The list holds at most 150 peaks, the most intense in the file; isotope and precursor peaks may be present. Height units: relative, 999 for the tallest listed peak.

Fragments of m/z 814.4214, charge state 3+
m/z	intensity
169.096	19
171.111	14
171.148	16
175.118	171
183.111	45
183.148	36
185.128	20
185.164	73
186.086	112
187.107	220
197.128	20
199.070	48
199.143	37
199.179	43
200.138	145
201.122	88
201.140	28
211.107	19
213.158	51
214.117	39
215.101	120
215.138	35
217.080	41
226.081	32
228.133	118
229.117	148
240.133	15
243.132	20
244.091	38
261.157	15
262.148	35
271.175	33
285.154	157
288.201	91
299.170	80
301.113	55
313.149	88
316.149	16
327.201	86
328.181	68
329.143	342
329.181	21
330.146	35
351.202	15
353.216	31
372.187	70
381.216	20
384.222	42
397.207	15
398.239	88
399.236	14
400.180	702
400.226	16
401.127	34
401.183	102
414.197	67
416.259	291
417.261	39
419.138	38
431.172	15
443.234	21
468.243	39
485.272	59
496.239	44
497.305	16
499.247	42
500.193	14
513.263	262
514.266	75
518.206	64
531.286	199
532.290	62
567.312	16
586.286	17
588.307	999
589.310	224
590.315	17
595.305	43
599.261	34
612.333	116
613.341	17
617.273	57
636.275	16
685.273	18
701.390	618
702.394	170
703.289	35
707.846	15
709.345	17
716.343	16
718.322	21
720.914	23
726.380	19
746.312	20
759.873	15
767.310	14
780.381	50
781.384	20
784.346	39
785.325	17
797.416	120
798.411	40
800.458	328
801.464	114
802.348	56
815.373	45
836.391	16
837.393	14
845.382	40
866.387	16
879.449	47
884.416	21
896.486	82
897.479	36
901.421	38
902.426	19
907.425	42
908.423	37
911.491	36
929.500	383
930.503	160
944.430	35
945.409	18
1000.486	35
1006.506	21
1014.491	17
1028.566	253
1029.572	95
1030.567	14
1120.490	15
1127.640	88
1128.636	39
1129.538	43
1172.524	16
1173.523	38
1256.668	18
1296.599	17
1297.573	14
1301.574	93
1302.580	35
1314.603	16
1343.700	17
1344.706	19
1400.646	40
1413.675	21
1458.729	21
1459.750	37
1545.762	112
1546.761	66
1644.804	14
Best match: DVNAIVNAVSDSEVVEVIGDQLR - 0.99
Elemental formula: C103H173N29O39
Precursor mass error: -0.9 ppm
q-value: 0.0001
Annotated peaks:
588.31	y5
400.18	b4
701.39	y6
929.50	y8
329.14	b3
800.46	y7
416.26	y3
513.26	b5
1028.57	y9
589.31	y5 13C
187.11	a2
531.29	y4
175.12	y1
702.39	y6 13C
930.50	y8 13C
285.15	int. VNA
229.12	int. EV
215.10	b2
797.42	b8
612.33	b6
801.46	y7 13C
186.09	int. NA
1545.76	y14
401.18	b4 13C
1029.57	y9 13C
288.20	y2
201.12	int. EV-CO
1127.64	y10
398.24	int. VNAI
327.20	int. IVN
896.49	b9
299.17	int. NAI
514.27	b5 13C
185.16	int. IV-CO
372.19	a4
414.20	int. IGDQ
1546.76	y14 13C
532.29	y4 13C
485.27	a5
301.11	int. GDQ
213.16	int. IV
780.38	b8-NH3
199.07	int. SE-H2O
879.45	b9-NH3
496.24	b5-NH3
595.31	b6-NH3
384.22	int. VNAV
217.08	int. SE
214.12	int. VN
417.26	y3 13C
1128.64	y10 13C
419.14	int. SDSE
244.09	int. DQ
199.14	int. VV
911.49	y8-H2O
330.15	b3 13C
271.18	y2-NH3
1458.73	y13
1413.68	b14
781.38	b8-NH3 13C
185.13	int. AI
726.38	b7
1344.71	y12 13C
211.11	int. EV-H2O
1256.67	y11
590.32	y5 13C2
709.35	b7-NH3
1343.70	y12
1296.60	b13-H2O
613.34	b6 13C
171.15	int. VV-CO
1314.60	b13
316.15	int. SEV
351.20	y6^2+
431.17	int. DSEV
171.11	int. AV
1030.57	y9 13C2
399.24	y3-NH3
1297.57	b13-NH3

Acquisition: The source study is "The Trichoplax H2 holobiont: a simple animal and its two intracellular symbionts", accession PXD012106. Species sampled: Trichoplax sp. H2. Conditions of this sample: material: whole animals. Digest: trypsin. The fragmentation method was HCD, and the measurements were made on Q Exactive.